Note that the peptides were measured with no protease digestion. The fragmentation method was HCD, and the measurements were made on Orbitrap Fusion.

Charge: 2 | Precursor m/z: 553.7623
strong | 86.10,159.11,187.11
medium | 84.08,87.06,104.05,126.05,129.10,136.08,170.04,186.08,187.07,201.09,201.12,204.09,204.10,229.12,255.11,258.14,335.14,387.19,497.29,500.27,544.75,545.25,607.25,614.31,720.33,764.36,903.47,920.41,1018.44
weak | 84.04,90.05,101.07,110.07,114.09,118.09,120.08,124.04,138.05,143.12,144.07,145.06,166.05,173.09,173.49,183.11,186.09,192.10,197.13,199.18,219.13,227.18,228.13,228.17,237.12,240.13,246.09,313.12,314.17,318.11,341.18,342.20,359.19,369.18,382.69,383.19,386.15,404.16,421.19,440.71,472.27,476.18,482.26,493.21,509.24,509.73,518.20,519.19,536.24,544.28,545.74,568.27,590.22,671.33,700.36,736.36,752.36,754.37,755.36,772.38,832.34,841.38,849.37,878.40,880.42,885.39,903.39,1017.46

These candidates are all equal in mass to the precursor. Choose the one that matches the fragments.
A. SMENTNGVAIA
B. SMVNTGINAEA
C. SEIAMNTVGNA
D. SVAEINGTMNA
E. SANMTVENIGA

Selected: D, SVAEINGTMNA. The b and y ions that match come to 2 for A, 2 for B, 3 for C, 16 for D and 3 for E.

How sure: secure
Explained peaks: immonium E-H2O = 84.04; immonium L/I = 86.10; immonium N = 87.06; y1 = 90.05; immonium M = 104.05; a2 = 159.11; int. AE-CO = 173.09; y2-H2O = 186.09; y2-NH3 = 187.07; b2 = 187.11; int. AE = 201.09; y2 = 204.10; int. IN = 228.13; b3-H2O = 240.13; int. MN = 246.09; b3 = 258.14; int. AEI = 314.17; y3-NH3 = 318.11; y3 = 335.14; a4 = 359.19; b4-H2O = 369.18; b4 = 387.19; int. NGTM = 404.16; a5 = 472.27; y5-NH3 = 476.18; b5-H2O = 482.26; y5 = 493.21; b5 = 500.27; precursor-H2O 2+ = 544.75; precursor-NH3 2+ = 545.25; y6-NH3 = 590.22; y6 = 607.25; b6 = 614.31; b7 = 671.33; y7 = 720.33; b8-H2O = 754.37; b8-NH3 = 755.36; b8 = 772.38; y8-NH3 = 832.34; y8 = 849.37; b9-H2O = 885.39; y9-NH3 = 903.39; y9 = 920.41; b10 = 1017.46